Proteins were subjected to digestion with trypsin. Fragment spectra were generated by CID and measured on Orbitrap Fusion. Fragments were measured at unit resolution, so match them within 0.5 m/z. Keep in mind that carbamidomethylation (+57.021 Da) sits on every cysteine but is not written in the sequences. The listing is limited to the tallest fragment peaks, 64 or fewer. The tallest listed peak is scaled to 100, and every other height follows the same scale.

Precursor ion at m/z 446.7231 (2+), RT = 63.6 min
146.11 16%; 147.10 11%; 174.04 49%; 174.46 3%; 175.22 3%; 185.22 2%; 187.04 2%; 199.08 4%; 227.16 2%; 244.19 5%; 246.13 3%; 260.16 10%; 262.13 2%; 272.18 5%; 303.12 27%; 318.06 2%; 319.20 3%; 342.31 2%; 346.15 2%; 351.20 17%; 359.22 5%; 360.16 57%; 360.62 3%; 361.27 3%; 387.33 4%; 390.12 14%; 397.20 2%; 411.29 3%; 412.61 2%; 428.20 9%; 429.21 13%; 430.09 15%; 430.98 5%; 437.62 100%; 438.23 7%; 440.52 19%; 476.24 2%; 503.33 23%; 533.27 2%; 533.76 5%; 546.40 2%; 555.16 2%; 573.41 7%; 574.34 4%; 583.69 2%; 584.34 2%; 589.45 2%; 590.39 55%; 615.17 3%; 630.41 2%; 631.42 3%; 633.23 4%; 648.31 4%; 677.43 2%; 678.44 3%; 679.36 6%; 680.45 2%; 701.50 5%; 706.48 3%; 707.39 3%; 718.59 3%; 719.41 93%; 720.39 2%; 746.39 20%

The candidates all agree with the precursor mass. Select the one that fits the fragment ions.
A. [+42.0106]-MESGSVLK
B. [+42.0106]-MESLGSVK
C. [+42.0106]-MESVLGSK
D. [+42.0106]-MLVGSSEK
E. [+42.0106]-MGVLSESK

Choose A, [+42.0106]-MESGSVLK. Count the b and y ions that match: 13 for A, 10 for B, 9 for C, 5 for D and 5 for E.

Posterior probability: 0.99
Assigned peaks: 146.11 a_1, 147.10 y_1, 174.04 b_1, 260.16 y_2, 303.12 b_2, 351.20 y_7-H2O++, 359.22 y_3, 360.16 y_7++, 390.12 b_3, 428.20 y_4-H2O, 429.21 b_4-H2O or y_4-NH3, 437.62 parent-H2O++, 503.33 y_5, 590.39 y_6, 615.17 b_6-H2O, 633.23 b_6, 719.41 y_7, 720.39 y_7 isotope, 746.39 b_7